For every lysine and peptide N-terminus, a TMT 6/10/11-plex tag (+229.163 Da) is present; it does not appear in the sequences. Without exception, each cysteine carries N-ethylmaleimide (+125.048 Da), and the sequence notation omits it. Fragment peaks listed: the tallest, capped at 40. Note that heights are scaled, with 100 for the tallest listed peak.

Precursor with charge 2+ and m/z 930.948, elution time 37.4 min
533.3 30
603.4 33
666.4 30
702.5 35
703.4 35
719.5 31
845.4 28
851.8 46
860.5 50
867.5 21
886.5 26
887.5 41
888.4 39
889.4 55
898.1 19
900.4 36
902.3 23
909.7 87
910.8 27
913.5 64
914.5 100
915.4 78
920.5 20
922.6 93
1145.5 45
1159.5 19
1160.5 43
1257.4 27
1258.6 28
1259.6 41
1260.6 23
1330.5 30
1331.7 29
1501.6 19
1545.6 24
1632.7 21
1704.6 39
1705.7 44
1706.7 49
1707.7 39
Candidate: SNTAVCVCNESVR (90%)
Modifications: only the fixed ones; Formula: C73[13C]4H126N21[15N]O27S2; Explained intensity: 9%; Bonds covered: 3 of 12; Stretches of unproven order: S1-A4, C6-C8, N9-R13
What each peak is:
533.3 30 none
603.4 33 b4
666.4 30 none
702.5 35 b5
703.4 35 none
719.5 31 none
845.4 28 none
851.8 46 none
860.5 50 none
867.5 21 none
886.5 26 none
887.5 41 none
888.4 39 none
889.4 55 none
898.1 19 none
900.4 36 none
902.3 23 none
909.7 87 none
910.8 27 none
913.5 64 none
914.5 100 none
915.4 78 none
920.5 20 none
922.6 93 none
1145.5 45 none
1159.5 19 y8
1160.5 43 none
1257.4 27 b8
1258.6 28 y9
1259.6 41 none
1260.6 23 none
1330.5 30 none
1331.7 29 none
1501.6 19 none
1545.6 24 none
1632.7 21 none
1704.6 39 none
1705.7 44 none
1706.7 49 none
1707.7 39 none

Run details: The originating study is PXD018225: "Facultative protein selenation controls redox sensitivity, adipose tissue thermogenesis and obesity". The sample analysed here came from Mus musculus. Peptides were produced with trypsin as the protease. MS instrument: LTQ Orbitrap Velos | fragmentation: CID. Fragment tolerance: 0.5 m/z.